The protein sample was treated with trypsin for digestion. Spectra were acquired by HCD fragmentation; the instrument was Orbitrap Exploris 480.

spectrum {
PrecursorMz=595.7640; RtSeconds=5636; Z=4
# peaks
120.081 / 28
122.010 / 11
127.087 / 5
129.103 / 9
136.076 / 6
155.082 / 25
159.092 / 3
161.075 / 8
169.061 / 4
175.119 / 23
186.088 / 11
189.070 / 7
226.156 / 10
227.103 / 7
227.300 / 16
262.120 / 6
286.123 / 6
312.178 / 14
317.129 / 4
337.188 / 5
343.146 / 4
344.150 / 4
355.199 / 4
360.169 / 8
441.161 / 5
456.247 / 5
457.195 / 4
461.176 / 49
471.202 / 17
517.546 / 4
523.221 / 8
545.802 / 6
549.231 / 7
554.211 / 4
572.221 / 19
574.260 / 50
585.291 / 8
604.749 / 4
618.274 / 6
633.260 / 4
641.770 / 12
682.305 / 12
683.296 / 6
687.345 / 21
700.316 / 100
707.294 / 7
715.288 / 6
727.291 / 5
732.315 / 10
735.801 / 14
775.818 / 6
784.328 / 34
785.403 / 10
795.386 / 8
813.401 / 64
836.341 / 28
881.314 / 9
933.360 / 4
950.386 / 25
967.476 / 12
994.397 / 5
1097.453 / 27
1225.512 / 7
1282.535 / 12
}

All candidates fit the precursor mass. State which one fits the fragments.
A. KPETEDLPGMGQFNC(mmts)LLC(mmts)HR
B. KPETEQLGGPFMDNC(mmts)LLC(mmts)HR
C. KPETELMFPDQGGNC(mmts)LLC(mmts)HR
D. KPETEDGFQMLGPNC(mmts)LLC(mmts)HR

A - KPETEDLPGMGQFNC(mmts)LLC(mmts)HR.

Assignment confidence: firm
Peak identities: 120.08 = Imm-F; 127.09 = internal PG-CO; 155.08 = internal PG; 161.08 = internal GM-CO; 175.12 = y1; 186.09 = internal GQ; 189.07 = internal GM; 226.16 = b2; 227.10 = internal PE; 262.12 = internal FN; 286.12 = internal PGM; 312.18 = y2; 317.13 = internal MGQ; 337.19 = b3-H2O; 343.15 = internal PGMG; 355.20 = b3; 456.25 = b4; 457.20 = internal PETE; 461.18 = y3; 471.20 = internal PGMGQ; 523.22 = y13³⁺; 549.23 = y8²⁺; 572.22 = internal PETED; 574.26 = y4; 585.29 = b5; 604.75 = y9-NH3²⁺; 618.27 = internal PGMGQF; 633.26 = y10-NH3²⁺; 641.77 = y10²⁺; 682.31 = b6-H2O; 683.30 = b6-NH3; 687.35 = y5; 700.32 = b6; 707.29 = y11²⁺; 727.29 = y12-NH3²⁺; 735.80 = y12²⁺; 775.82 = y13-NH3²⁺; 784.33 = y13²⁺; 785.40 = a7; 795.39 = b7-H2O; 813.40 = b7; 836.34 = y6; 933.36 = y7-NH3; 950.39 = y7; 967.48 = b9; 1097.45 = y8; 1225.51 = y9; 1282.54 = y10